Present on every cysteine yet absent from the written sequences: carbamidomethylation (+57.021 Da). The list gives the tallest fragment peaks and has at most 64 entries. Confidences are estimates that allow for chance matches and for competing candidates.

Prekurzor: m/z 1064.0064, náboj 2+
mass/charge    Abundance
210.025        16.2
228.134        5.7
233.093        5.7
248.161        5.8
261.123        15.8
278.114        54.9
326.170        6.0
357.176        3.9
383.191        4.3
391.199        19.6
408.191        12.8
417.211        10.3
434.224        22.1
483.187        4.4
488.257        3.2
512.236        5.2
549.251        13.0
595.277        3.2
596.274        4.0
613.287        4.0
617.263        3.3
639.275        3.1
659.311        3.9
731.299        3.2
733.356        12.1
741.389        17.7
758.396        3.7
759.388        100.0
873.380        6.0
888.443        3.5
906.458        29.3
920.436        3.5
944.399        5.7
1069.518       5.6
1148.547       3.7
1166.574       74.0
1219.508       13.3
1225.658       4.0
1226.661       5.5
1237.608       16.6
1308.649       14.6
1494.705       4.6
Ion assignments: y2 +TK (248.16), y4 +GE (434.22), y5 +N[Deamidated] (549.25), y7 +PL (759.39), y8 +F (906.46), y9 +Y (1069.52), y10 +P (1166.57), y11 +A (1237.61), y12 +A (1308.65), b2 +YN (278.11), b3 +L (391.20), y8-H2O (888.44), b6-NH3 (617.26), b7-NH3 (731.30), b9-NH3 (873.38), int NL (228.13), int PY (261.12), int PLN[Deamidated] (326.17), int LAGD (357.18), int PLN[Deamidated]G (383.19), int PYF (408.19), int PLN[Deamidated]GE (512.24), int PLN[Deamidated]GET (613.29), int PYFPLN[Deamidated] (733.36)
Candidate peptides:
1) YNLAGDNAAAPYFPLN[Deamidated]GETK (0.99)
Mods: deamidation on N16 | Formula: C96H139N23O32 | Matched intensity: 79% | Bonds covered: 11 of 19 | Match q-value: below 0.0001

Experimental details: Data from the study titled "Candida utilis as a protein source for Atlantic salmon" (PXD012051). The sample was sourced from Salmo salar. Proteins were proteolysed with trypsin. These spectra were measured on Q Exactive.